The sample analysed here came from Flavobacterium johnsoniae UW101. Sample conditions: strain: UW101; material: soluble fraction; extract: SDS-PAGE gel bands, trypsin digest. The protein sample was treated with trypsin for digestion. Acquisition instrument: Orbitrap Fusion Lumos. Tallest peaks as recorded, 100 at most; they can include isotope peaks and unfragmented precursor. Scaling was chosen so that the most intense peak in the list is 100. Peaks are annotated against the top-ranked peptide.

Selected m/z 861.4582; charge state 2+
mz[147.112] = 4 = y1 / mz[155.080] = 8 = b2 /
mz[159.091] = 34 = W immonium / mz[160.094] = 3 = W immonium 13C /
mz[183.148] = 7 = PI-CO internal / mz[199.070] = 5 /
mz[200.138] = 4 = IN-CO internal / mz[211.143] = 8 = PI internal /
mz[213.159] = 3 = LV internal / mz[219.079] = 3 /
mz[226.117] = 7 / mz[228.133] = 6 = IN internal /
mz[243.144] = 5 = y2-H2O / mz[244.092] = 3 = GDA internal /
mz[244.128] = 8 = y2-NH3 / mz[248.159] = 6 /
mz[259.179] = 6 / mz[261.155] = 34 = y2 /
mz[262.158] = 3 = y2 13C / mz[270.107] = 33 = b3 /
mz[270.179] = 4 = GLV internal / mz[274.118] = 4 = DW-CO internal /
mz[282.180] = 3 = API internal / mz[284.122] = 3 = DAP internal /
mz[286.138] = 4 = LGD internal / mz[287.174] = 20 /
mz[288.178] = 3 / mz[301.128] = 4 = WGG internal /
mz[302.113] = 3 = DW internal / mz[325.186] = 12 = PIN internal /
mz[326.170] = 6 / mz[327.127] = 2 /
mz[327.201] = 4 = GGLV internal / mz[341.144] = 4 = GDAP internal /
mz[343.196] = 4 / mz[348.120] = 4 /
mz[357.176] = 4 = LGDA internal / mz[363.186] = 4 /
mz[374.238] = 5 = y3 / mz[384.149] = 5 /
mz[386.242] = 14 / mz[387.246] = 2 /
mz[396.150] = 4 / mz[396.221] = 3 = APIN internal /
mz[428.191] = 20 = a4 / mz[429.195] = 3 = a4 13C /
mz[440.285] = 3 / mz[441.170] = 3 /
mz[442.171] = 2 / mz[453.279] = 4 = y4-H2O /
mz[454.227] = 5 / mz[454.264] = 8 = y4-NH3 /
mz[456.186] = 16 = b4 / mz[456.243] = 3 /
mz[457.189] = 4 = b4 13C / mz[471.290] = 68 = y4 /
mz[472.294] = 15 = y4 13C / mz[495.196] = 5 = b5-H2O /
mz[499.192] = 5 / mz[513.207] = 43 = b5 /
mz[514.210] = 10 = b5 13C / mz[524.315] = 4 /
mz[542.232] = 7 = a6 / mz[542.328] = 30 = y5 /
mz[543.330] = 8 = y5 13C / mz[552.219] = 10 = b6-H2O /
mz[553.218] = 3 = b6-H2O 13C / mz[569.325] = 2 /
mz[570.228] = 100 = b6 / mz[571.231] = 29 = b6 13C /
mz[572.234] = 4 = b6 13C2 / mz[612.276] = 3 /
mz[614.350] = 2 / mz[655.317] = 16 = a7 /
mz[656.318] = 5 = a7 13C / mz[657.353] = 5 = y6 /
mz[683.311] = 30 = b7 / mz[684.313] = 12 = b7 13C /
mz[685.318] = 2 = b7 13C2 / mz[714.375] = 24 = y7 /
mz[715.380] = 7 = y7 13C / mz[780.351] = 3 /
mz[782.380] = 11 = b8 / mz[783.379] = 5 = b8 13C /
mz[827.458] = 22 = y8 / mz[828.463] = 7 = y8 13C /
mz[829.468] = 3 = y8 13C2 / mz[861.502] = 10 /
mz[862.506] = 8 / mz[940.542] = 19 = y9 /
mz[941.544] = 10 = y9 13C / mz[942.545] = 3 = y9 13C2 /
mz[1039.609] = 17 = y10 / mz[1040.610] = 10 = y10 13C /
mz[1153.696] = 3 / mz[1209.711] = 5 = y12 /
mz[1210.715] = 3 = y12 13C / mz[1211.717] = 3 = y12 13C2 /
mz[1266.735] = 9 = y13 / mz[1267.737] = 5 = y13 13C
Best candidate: [+26.0157]-AGDWGGLVILGDAPINK (probable)
Calculated mass: 1720.9148 Da
Precursor mass error: -7.5 ppm
Share of listed intensity explained: 85%
Bonds covered: 15 of 16
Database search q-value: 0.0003
Protein match: T9SS C-terminal target domain-containing protein (Fjoh_3194, A5FF07)
Taxon: Flavobacterium johnsoniae
Neutral mass: 1720.902 Da